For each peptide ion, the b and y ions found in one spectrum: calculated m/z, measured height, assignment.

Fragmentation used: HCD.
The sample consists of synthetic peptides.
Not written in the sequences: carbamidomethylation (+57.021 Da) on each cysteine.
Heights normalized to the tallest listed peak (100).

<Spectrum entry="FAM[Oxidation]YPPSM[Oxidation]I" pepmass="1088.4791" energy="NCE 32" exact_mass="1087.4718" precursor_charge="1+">
<mz_values>219.113 279.137 366.148 463.222 529.212 560.275 626.264 723.338</mz_values>
<intensity_values>3 2 14 12 1 100 2 5</intensity_values>
<label>"b2" "y2" "b3" "y4" "b4" "y5" "b5" "y6"</label>
</Spectrum>

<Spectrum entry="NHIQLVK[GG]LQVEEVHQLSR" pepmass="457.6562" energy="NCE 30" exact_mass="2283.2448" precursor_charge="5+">
<mz_values>175.119 214.122 247.130 252.109 262.151 320.680 365.193 366.196 370.214 375.235 434.735 493.252 499.257 503.294 527.290 548.791 560.313 606.336 612.820 640.353 669.362 705.404 739.421 790.431 868.464 997.506</mz_values>
<intensity_values>30 12 15 62 15 54 63 10 28 39 22 100 63 73 37 67 20 82 30 64 67 43 13 13 12 23</intensity_values>
<label>"y1" "y5 3+" "b4 2+" "b2" "y2" "y5 2+" "b3" "y9 3+" "y6 2+" "y3" "y7 2+" "b4" "y8 2+" "y4" "y12 3+" "y9 2+" "y13 3+" "b5" "y10 2+" "y5" "y11 2+" "b6" "y6" "y12 2+" "y7" "y8"</label>
</Spectrum>

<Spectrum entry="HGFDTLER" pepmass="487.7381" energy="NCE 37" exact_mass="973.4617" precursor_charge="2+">
<mz_values>175.119 195.088 304.162 342.156 417.246 457.183 518.293 558.231 633.320 671.315 780.389 800.357 837.410</mz_values>
<intensity_values>42 50 4 5 3 7 52 3 14 2 26 3 100</intensity_values>
<label>"y1" "b2" "y2" "b3" "y3" "b4" "y4" "b5" "y5" "b6" "y6" "b7" "y7"</label>
</Spectrum>

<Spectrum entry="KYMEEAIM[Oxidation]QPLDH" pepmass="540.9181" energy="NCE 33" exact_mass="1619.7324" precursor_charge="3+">
<mz_values>156.077 212.107 241.124 271.104 292.166 376.668 378.671 384.188 423.206 481.241 552.249 609.299 619.283 681.291 752.328 756.334 865.412 869.419 1012.448</mz_values>
<intensity_values>100 3 9 28 2 2 5 8 4 53 4 3 1 12 33 11 16 2 1</intensity_values>
<label>"y1" "b3 2+" "y4 2+" "y2" "b2" "b6 2+" "y6 2+" "y3" "b3" "y4" "b4" "y5" "b10 2+" "b5" "b6" "y6" "b7" "y7" "b8"</label>
</Spectrum>

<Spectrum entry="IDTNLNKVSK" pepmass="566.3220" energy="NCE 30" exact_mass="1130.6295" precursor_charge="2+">
<mz_values>147.113 229.118 234.145 330.166 333.213 401.743 444.209 452.267 509.780 575.351 799.431 802.478 898.499 903.526 985.531 1018.553</mz_values>
<intensity_values>21 92 44 43 19 4 5 26 24 22 6 49 6 100 3 88</intensity_values>
<label>"y1" "b2" "y2" "b3" "y3" "y7 2+" "b4" "y8 2+" "y9 2+" "y5" "b7" "y7" "b8" "y8" "b9" "y9"</label>
</Spectrum>

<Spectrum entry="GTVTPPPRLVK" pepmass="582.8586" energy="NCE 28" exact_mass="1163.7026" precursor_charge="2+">
<mz_values>147.113 159.076 258.145 355.240 359.193 403.766 454.290 503.824 612.419 709.472 806.525 907.572 1006.641 1018.604</mz_values>
<intensity_values>3 3 7 4 22 46 16 2 3 17 100 17 2 3</intensity_values>
<label>"y1" "b2" "b3" "y6 2+" "b4" "y7 2+" "y8 2+" "y9 2+" "y5" "y6" "y7" "y8" "y9" "b10"</label>
</Spectrum>